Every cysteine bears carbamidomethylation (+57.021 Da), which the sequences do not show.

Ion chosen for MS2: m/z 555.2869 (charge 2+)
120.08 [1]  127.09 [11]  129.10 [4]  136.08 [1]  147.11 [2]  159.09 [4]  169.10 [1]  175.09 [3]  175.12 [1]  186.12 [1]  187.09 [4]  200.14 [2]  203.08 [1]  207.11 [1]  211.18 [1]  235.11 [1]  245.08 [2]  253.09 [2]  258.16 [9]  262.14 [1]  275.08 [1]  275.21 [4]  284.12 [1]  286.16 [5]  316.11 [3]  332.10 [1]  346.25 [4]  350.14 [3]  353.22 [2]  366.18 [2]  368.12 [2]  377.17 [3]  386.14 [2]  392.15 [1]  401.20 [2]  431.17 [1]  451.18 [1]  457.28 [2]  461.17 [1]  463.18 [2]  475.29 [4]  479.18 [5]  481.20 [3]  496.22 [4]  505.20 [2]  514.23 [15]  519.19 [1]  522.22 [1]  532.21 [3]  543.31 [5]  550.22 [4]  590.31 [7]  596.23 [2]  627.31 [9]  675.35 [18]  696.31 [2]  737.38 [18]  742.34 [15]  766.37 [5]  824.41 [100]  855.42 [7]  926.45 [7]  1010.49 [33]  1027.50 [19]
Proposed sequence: VWSFDEAKK
Assignment confidence: 99%
Lower-ranked matches: -
Modified residues: none
Chemical formula: C52H76N12O15
Precursor mass error: +3.5 ppm
Protein match: Guanine nucleotide-binding protein subunit beta-like protein (PPAR00522_LOCUS1000, A0A7S0UK89)
Location: 178-186
Measured neutral mass: 1108.559 Da
Fragment matches: 147.11 -> y1, 275.21 -> y2, 346.25 -> y3, 475.29 -> y4, 590.31 -> y5, 737.38 -> y6, 824.41 -> y7, 1010.49 -> y8, 286.16 -> b2, 129.10 -> y1-H2O, 457.28 -> y4-H2O, 258.16 -> a2, 200.14 -> int(AK), 207.11 -> int(SF-CO), 235.11 -> int(SF), 245.08 -> int(DE), 316.11 -> int(DEA), 350.14 -> int(SFD), 392.15 -> int(FDE), 463.18 -> int(FDEA), 479.18 -> int(SFDE), 120.08 -> imm F, 159.09 -> imm W
Probably mixed in: AMGCNVTAIDIHDDK/3 at m/z 553.92, with 203.08 -> b2, 262.14 -> y2, 377.17 -> y3, 514.23 -> y4, 627.31 -> y5, 742.34 -> y6, 855.42 -> y7, 926.45 -> y8, 1027.50 -> y9

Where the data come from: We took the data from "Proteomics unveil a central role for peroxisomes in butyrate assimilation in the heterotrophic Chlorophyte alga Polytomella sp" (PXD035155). Organism of origin: Polytomella sp. SAG 198.80. The protease used was trypsin. Instrument | Q Exactive HF.